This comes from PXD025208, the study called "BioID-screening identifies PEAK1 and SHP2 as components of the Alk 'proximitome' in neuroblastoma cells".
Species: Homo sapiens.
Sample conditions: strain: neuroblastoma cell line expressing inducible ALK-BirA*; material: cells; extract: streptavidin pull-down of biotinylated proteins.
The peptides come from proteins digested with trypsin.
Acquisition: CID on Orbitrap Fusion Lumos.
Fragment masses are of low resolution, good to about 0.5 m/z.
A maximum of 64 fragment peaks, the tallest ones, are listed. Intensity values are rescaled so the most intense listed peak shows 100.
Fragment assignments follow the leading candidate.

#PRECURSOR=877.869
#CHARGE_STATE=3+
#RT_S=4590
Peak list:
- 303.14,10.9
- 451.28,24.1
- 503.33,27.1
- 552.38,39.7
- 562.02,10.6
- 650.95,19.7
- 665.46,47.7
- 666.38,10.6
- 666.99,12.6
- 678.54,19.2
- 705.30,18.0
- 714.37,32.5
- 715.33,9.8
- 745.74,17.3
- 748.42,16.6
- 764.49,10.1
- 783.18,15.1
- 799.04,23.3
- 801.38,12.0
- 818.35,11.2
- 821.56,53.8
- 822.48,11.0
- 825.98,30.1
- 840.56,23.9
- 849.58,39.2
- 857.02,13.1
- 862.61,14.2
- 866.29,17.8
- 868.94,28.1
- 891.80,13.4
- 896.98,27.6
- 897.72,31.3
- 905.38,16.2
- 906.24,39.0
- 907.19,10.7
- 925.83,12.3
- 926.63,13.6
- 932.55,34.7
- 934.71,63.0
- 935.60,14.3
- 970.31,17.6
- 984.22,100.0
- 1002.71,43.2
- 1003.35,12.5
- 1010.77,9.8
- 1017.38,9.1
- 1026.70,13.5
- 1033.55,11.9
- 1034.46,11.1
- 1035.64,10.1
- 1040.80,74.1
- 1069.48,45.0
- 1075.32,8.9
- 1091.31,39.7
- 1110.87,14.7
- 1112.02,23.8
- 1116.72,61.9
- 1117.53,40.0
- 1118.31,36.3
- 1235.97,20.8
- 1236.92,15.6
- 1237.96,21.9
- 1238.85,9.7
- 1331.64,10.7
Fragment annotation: 451.28: y1+ +K(+304.21) | 552.38: y2+ +T | 665.46: y3+ +I | 764.49: y4+ +V | 821.56: y5+ +G | 562.02: b5++ | 666.99: b7++ +PL | 748.42: b8++ +Y | 849.58: b10++ +TT | 906.24: b11++ +L | 984.22: b13++ +GV | 1040.80: b14++ +I | 1091.31: b15++ +T | 840.56: b10-H2O++ | 799.04: y12++ or b9++ | 934.71: y6+ or b12++ | 1035.64: y7+ or b4+ | 666.38: y3+ M+1 | 822.48: y5+ M+1
Candidate: (+304.21)-K(+304.21)NPSSPLYTTLGVITK(+304.21) (prob. 0.99)
Elemental formula: C102[13C]21H206N22[15N]6O33
Cleavages seen: 9 of 15
Protein match: Ribosome biogenesis protein NSA2 homolog (NSA2, O95478)
Organism: Homo sapiens
Residues the ladder does not order: K1-S5, P6-L7